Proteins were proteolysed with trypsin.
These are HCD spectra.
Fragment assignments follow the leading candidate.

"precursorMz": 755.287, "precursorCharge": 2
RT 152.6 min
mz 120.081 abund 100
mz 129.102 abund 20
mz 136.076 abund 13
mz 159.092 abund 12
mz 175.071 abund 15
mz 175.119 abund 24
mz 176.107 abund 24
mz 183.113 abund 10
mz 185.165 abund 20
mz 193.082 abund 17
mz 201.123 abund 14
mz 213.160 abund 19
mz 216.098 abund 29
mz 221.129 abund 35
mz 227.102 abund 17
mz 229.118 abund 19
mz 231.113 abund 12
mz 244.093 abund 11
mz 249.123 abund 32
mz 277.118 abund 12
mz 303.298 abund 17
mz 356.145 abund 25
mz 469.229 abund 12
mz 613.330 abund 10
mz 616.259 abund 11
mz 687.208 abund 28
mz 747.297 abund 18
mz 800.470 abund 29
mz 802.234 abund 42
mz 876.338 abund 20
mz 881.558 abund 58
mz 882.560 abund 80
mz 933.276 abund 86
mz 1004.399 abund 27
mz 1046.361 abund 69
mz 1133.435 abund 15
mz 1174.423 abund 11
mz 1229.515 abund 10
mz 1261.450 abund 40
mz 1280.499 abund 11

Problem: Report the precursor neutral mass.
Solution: Applying (m/z − 1.00728) × 2 yields 1508.559 Da.

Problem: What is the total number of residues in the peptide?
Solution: 12 residues.

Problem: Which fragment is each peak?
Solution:
120.081 Imm-F
175.119 y1
216.098 SQ internal
221.129 a2
231.113 b2-H2O
249.123 b2
687.208 y5
802.234 y6
933.276 y7
1046.361 y8
1174.423 y9
1261.450 y10

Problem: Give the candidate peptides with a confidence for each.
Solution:
#1 FTSQLMDC[Methylthio]C[Methylthio]VDR 99%

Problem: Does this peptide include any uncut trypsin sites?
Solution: None were missed.

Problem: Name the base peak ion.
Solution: The peak at m/z 120.081 is assigned to Imm-F, which represents the immonium ion of phenylalanine.

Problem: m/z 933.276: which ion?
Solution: The signal at m/z 933.276 corresponds to y7, namely the last 7 residues (MDCCVDR), charge 1+.

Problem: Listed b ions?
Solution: b2.